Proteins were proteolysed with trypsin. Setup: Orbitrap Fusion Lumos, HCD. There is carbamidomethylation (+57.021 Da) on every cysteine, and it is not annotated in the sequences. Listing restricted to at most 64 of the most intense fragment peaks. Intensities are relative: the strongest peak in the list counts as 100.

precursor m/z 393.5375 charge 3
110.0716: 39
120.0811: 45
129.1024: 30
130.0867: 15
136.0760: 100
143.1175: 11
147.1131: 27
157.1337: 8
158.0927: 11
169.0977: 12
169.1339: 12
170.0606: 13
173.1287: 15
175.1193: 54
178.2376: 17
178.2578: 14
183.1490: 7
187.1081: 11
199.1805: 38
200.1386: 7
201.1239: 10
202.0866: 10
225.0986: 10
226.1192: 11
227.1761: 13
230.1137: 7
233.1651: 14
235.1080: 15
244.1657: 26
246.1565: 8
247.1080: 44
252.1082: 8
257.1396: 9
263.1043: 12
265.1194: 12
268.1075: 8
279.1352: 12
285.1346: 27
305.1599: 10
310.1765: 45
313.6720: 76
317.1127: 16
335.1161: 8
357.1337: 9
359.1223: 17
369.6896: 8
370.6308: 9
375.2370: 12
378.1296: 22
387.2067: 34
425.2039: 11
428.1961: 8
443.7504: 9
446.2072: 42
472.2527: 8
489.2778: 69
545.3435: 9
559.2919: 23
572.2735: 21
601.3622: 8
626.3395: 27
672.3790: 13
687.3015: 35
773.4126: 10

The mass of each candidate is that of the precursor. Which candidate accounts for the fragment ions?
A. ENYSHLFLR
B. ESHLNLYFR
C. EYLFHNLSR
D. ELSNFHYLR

C fits best. Matched b and y ions per candidate: 2 for A, 1 for B, 8 for C and 2 for D.

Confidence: 0.99
Annotated peaks: 110.0716 -> H immonium; 120.0811 -> F immonium; 136.0760 -> Y immonium; 158.0927 -> y1-NH3; 175.1193 -> y1; 265.1194 -> a2; 305.1599 -> y5-NH3++; 313.6720 -> y5++; 375.2370 -> y3; 387.2067 -> y6++; 443.7504 -> y7++; 472.2527 -> y4-NH3; 489.2778 -> y4; 626.3395 -> y5; 773.4126 -> y6